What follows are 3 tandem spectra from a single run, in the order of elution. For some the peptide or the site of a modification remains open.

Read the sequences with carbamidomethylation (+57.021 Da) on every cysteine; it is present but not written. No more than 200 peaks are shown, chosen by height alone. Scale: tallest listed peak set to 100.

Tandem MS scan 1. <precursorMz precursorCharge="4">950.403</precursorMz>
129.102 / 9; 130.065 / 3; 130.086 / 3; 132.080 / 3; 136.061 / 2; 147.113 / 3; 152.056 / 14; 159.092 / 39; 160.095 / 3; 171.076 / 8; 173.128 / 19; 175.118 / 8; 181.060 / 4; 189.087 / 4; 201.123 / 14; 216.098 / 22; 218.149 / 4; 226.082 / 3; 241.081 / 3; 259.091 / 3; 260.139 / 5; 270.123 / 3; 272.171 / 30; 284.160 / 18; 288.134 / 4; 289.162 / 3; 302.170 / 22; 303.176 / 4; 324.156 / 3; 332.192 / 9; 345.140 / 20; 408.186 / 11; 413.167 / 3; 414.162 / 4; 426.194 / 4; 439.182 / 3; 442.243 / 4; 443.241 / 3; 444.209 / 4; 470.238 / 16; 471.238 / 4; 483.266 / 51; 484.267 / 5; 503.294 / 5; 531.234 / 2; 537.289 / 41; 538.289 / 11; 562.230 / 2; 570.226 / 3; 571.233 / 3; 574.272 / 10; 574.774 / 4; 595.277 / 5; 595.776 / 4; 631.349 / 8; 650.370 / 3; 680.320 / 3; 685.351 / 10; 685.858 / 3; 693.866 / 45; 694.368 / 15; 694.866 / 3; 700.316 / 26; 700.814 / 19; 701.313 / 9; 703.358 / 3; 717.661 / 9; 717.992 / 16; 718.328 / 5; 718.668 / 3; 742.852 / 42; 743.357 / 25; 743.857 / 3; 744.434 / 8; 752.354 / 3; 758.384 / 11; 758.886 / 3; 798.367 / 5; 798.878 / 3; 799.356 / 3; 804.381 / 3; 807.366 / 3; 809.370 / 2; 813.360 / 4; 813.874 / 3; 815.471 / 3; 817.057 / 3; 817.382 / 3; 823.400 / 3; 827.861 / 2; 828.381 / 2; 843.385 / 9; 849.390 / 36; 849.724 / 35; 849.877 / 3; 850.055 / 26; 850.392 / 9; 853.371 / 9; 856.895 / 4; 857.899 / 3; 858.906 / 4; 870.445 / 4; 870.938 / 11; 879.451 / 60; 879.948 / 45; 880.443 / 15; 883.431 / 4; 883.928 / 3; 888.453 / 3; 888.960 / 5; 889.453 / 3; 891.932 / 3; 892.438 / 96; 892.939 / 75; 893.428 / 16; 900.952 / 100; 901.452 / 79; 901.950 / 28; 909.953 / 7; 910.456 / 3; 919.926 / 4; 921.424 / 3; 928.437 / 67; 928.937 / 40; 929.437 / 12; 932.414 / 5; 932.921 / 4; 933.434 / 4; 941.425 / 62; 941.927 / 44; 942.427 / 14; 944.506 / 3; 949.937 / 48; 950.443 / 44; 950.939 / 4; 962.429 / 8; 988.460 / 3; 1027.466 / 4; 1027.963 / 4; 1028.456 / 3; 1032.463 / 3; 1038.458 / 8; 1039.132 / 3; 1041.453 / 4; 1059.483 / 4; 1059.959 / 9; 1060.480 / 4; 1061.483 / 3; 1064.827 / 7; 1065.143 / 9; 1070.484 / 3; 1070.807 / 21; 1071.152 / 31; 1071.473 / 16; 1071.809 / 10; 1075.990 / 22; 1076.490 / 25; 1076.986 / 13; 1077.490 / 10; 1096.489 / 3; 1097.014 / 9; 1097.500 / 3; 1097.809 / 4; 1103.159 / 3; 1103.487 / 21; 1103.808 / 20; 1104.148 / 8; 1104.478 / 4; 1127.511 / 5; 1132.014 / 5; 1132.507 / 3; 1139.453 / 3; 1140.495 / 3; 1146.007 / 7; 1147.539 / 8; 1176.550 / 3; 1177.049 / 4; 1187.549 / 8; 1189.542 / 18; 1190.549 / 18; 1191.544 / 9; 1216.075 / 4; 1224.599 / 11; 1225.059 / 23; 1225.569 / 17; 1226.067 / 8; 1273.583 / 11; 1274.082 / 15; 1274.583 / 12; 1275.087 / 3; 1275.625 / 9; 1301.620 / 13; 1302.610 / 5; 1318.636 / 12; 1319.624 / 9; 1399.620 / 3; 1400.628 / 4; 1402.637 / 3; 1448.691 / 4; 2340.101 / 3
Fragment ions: y1 at 175.118 | y4 at 537.289 | y5 at 650.370 | y12^2 at 809.370 | y13^2 at 858.906 | y18^2 at 1103.487 | b2 at 216.098 | b3 at 345.140 | b4 at 444.209 | b4-H2O at 426.194 | y4+i at 538.289
Likeliest peptide: SQEVSSTSNQENEN(+0.98)GSGSEEVCY(+79.97)TVINHIPHQR isolated at M+1
Est. probability: 50%
Other candidates: SQEVSSTSNQEN(+0.98)ENGSGSEEVCY(+79.97)TVINHIPHQR isolated at M+1 (confidence 15%); SQEVSSTSN(+0.98)QENENGSGSEEVCY(+79.97)TVINHIPHQR isolated at M+1 (confidence 15%)

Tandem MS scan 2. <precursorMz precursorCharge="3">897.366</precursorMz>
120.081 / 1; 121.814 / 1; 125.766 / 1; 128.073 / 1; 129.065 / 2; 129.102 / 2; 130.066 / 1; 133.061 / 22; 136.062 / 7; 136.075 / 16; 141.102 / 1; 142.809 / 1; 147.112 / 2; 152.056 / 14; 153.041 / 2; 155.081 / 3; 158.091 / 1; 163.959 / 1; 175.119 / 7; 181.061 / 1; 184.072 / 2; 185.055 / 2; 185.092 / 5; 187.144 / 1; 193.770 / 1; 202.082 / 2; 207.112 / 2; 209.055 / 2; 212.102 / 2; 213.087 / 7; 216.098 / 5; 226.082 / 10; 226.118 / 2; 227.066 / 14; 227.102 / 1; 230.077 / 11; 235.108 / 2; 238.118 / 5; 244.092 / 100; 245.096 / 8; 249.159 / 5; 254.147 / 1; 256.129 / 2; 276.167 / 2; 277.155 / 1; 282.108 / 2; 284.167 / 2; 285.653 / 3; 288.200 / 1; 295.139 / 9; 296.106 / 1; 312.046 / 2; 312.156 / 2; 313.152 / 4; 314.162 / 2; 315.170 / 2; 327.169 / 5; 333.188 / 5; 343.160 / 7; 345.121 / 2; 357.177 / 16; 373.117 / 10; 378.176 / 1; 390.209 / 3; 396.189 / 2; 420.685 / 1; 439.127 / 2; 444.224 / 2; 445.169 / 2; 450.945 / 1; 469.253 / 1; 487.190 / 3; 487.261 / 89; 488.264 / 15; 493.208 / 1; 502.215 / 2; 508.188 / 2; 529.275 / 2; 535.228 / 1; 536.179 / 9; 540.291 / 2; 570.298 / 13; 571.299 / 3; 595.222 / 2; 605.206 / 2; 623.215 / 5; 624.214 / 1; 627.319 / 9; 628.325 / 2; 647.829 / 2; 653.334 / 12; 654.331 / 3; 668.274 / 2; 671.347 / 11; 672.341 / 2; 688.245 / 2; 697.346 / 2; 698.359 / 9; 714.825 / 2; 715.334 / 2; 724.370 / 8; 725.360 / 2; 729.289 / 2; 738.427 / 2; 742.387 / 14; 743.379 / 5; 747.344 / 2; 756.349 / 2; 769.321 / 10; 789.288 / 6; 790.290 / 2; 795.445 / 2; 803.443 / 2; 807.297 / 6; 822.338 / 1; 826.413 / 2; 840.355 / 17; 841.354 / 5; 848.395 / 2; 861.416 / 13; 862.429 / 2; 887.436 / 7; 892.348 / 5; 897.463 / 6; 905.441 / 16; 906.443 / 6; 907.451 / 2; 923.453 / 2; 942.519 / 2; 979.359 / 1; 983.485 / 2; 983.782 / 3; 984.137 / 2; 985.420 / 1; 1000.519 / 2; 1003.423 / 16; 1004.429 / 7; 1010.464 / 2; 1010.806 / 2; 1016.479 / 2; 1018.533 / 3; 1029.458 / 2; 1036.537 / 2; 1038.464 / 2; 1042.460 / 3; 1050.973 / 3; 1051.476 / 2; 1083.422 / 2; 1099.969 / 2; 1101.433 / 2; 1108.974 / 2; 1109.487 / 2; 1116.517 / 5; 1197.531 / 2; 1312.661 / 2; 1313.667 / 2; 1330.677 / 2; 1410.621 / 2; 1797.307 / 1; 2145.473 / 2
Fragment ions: y1 at 175.119 | y2 at 276.167 | y3 at 333.188 | y4 at 390.209 | y5 at 487.261 | y6 at 668.274 | y7 at 769.321 | y8 at 840.355 | y8^2 at 420.685 | y9 at 1003.423 | y9^2 at 502.215 | y10 at 1116.517 | y14^2 at 714.825 | b2 at 244.092 | b3 at 357.177 | b6 at 729.289 | b7 at 892.348 | y1-NH3 at 158.091 | y5-H2O at 469.253 | y6-H3PO4 at 570.298 | y6-H3PO4^2 at 285.653 | y7-H3PO4 at 671.347 | y8-H3PO4 at 742.387 | y9-H3PO4 at 905.441 | y9-H2O at 985.420 | y9-H2O^2 at 493.208 | y10-H3PO4 at 1018.533 | y14-H3PO4 at 1330.677 | y15-H3PO4^2 at 756.349 | b2-H2O at 226.082 | b2-NH3 at 227.066 | a2 at 216.098 | internal-PG at 155.081 | internal-PD-CO at 185.092 | internal-YA-CO at 207.112 | internal-PGG at 212.102 | internal-PD at 213.087 | internal-YA at 235.108 | internal-LY-CO at 249.159 | internal-LY at 277.155 | internal-PGGT at 313.152 | internal-PDC at 373.117 | internal-DCY at 439.127 | internal-PDCY at 536.179 | internal-PDCYS at 623.215 | immonium Y at 136.075 | b2+i at 245.096 | y5+i at 488.264 | y6-H3PO4+i at 571.299 | internal-PDCYS+i at 624.214 | y8+i at 841.354 | y9-H3PO4+i at 906.443 | y9-H3PO4+2i at 907.451 | y9+i at 1004.429
Likeliest peptide: DQLPDCYSTT(+79.97)PGGTLYATT(+79.97)PGGTR isolated at M+1
Est. probability: 60%
Other candidates: DQLPDCYS(+79.97)TTPGGTLYATT(+79.97)PGGTR isolated at M+1 (confidence 20%); DQLPDCYST(+79.97)TPGGTLYATT(+79.97)PGGTR isolated at M+1 (confidence 20%)
The peaks do not settle the modification site.
Taxon: Homo sapiens

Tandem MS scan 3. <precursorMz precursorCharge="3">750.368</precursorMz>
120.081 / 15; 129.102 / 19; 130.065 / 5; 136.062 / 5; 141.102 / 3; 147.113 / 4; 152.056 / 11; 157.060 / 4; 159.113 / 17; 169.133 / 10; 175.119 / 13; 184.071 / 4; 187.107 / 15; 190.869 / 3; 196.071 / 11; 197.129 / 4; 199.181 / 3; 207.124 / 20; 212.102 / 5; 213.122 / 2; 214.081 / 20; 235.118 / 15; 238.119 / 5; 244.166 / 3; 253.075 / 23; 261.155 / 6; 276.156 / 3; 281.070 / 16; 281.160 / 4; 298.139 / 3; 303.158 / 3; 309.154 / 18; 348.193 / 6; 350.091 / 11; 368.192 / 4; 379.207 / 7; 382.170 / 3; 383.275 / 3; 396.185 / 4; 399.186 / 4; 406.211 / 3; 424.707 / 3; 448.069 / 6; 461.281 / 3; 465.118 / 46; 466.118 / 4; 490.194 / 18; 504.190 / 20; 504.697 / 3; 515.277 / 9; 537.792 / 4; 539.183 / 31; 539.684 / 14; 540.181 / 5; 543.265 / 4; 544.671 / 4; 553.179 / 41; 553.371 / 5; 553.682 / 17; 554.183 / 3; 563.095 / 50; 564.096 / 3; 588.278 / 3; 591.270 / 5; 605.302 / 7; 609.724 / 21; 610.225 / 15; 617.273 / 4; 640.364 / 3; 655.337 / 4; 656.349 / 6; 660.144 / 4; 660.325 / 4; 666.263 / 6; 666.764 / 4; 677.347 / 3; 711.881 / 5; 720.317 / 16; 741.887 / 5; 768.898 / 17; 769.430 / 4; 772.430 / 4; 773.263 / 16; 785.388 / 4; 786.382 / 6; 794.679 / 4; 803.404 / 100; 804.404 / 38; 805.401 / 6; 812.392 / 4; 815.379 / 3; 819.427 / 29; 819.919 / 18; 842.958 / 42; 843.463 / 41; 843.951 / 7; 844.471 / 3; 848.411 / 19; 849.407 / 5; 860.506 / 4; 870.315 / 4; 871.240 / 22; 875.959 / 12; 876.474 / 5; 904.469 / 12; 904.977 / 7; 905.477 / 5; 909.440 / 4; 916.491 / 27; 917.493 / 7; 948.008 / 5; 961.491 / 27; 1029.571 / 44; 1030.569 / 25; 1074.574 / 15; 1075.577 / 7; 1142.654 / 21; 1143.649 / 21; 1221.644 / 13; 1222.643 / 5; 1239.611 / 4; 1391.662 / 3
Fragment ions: y1 at 147.113 | y2 at 261.155 | y3 at 348.193 | y5 at 591.270 | y6 at 720.317 | y7 at 848.411 | y7^2 at 424.707 | y8 at 961.491 | y9 at 1074.574 | y9^2 at 537.792 | y10 at 1221.644 | y13^2 at 768.898 | y14^2 at 819.427 | y15^2 at 875.959 | y16^2 at 904.469 | b2 at 187.107 | y1-H2O at 129.102 | a2 at 159.113 | immonium F at 120.081 | y7+i at 849.407 | y16^2+i at 904.977 | y16^2+2i at 905.477 | y9+i at 1075.577 | y10+i at 1222.643
Likeliest peptide: VSS(+79.97)SGLTDSLFILKEENSNK isolated at M+1
Est. probability: 50%
Other candidates: VSSS(+79.97)GLTDSLFILKEENSNK isolated at M+1 (confidence 35%)
The peaks do not settle the modification site.
Taxon: Homo sapiens

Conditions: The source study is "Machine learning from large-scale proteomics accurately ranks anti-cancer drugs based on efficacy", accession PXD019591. Sample source (organism): Homo sapiens. Sample conditions: material: cancer cell line. The proteins were cleaved with trypsin. Setup: Q Exactive Plus, HCD.